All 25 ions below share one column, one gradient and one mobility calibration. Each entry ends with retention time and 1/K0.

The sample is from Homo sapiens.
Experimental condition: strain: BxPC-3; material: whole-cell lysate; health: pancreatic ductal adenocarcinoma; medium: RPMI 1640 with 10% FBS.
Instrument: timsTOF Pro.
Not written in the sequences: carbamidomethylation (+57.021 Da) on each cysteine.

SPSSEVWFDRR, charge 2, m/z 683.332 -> 1/K0 0.981, RT 25.8 min
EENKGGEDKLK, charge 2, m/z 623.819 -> 1/K0 0.913, RT 7.2 min
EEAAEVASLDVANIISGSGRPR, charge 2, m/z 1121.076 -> 1/K0 1.349, RT 43.4 min
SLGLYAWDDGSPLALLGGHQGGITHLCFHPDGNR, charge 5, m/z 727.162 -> 1/K0 1.005, RT 49.7 min
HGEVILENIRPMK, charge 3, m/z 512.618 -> 1/K0 0.835, RT 27.2 min
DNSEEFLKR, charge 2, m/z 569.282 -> 1/K0 0.876, RT 20.0 min
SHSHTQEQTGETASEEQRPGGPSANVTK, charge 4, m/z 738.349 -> 1/K0 0.954, RT 13.9 min
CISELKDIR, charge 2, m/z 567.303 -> 1/K0 0.910, RT 22.4 min
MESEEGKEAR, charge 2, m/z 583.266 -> 1/K0 0.909, RT 7.4 min
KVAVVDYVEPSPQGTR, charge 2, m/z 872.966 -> 1/K0 1.083, RT 26.4 min
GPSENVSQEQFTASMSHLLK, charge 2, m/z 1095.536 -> 1/K0 1.224, RT 38.6 min
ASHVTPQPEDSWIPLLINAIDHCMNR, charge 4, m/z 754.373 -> 1/K0 0.992, RT 57.7 min
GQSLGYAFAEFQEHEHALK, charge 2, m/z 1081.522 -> 1/K0 1.296, RT 36.3 min
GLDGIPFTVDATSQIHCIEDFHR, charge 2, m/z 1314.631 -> 1/K0 1.374, RT 45.3 min
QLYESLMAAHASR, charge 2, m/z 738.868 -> 1/K0 1.069, RT 27.9 min
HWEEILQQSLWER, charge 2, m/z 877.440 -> 1/K0 1.111, RT 43.4 min
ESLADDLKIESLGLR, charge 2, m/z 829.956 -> 1/K0 1.144, RT 43.5 min
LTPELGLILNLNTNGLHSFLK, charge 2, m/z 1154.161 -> 1/K0 1.369, RT 56.0 min
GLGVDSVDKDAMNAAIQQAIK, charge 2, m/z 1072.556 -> 1/K0 1.201, RT 41.1 min
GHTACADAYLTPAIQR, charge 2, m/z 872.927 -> 1/K0 1.090, RT 26.7 min
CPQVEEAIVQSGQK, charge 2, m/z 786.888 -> 1/K0 1.033, RT 25.9 min
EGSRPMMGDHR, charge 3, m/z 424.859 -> 1/K0 0.736, RT 7.9 min
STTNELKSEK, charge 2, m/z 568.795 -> 1/K0 0.908, RT 10.4 min
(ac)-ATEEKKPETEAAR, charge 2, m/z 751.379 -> 1/K0 1.014, RT 12.8 min
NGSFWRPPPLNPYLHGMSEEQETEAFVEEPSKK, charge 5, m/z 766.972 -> 1/K0 1.033, RT 41.2 min